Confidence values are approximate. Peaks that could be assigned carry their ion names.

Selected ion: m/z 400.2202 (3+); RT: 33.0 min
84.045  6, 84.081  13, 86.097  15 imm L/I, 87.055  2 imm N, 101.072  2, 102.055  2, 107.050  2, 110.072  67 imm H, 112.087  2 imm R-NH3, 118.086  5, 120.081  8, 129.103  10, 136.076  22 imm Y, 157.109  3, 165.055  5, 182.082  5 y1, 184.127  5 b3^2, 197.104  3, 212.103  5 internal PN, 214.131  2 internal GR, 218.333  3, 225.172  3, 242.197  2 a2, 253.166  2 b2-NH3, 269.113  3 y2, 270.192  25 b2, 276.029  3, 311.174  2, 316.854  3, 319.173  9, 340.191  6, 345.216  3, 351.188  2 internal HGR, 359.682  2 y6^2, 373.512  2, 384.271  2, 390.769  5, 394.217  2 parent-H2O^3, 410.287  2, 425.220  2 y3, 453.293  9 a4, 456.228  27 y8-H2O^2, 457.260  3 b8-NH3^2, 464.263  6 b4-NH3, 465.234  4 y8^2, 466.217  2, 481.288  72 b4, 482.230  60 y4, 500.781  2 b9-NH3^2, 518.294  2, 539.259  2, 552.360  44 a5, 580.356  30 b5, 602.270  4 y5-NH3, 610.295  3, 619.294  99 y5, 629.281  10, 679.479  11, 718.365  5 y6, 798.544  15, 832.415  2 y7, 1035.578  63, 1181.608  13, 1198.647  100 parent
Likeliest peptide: RLPNVHGRSY
Match probability: 0.99
Could also be: nothing close
PTMs: none
Elemental formula: C52H83N19O14
Theoretical neutral mass: 1197.6367 Da
Error: +1.7 ppm
Matched intensity: 74%
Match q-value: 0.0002
From protein: Aminoacyl tRNA synthase complex-interacting multifunctional protein 2 (AIMP2, Q13155)
Position in protein: 26-35

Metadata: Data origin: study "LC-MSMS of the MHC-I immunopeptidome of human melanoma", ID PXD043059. Species of origin: Homo sapiens. Recorded for this sample: extract: MHC class I immunoprecipitated peptides. No protease was added before measurement. Analysis was carried out on orbitrap.